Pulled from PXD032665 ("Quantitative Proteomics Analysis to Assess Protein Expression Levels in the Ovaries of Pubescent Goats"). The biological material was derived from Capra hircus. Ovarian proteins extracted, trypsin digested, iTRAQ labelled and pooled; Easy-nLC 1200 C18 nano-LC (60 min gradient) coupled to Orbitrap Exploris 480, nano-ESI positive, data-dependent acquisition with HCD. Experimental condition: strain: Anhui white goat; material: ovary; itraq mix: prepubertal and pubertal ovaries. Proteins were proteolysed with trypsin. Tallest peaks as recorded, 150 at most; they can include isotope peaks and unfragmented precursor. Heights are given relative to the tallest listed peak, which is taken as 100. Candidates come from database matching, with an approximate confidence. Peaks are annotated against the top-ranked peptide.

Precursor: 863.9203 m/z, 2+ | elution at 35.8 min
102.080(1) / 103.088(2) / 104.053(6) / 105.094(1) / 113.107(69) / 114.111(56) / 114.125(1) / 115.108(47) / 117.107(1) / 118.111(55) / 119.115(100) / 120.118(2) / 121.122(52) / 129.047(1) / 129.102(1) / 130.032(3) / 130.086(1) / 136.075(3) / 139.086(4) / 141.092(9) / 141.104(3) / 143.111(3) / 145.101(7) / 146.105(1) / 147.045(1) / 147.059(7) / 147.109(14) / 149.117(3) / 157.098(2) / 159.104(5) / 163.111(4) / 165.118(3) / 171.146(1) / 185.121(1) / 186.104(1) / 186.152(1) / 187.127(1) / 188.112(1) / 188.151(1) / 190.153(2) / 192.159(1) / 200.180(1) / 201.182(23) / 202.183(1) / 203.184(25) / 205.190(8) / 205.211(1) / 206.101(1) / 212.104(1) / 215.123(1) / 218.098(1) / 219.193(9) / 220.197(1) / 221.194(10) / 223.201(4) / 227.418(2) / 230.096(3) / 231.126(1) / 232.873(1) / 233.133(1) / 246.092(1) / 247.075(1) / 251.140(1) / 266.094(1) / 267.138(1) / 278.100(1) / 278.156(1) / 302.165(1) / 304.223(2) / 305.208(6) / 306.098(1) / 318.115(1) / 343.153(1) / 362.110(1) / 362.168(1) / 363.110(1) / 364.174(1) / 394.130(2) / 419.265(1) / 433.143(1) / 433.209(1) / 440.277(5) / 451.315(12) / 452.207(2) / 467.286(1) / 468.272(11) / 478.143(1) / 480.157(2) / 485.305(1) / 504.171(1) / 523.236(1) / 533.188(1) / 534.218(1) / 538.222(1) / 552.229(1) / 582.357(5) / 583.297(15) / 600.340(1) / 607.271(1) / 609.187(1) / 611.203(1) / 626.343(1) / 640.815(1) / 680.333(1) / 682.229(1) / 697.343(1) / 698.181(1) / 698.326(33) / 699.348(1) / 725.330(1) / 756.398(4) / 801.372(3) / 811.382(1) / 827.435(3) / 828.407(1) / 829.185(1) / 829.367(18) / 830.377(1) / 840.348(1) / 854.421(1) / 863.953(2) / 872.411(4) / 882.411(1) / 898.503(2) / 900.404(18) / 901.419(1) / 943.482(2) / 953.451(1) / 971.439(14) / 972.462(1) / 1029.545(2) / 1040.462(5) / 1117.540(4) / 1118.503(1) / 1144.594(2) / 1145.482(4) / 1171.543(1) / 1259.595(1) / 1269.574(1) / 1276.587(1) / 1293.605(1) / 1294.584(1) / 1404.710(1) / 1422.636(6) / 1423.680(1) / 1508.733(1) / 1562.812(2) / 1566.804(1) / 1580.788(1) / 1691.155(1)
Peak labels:
- 119.115: reporter ion
- 113.107: reporter ion
- 114.111: reporter ion
- 118.111: reporter ion
- 121.122: reporter ion
- 115.108: reporter ion
- 698.326: b3
- 829.367: b4
- 900.404: b5
- 583.297: b2
- 971.439: b6
- 451.315: y1
- 468.272: b1
- 104.053: imm M
- 305.208: tag ion
- 440.277: a1
- 582.357: y2
- 1145.482: b7
- 756.398: y3
- 872.411: a5
- 827.435: y4
- 801.372: a4
- 136.075: imm Y
- 120.118: reporter ion
- 117.107: reporter ion
- 830.377: b4 M+1
Shortlist:
  [+304.2054]-YDDMAAC[+71.0371]MK[+304.2054] 0.90
Molecular formula: C59[13C]14H119N17[15N]2O22S3 | Monoisotopic mass: 1725.8350 Da | Intensity explained: 67% | Bond coverage: 8 of 8 | Observed mass: 1725.826 Da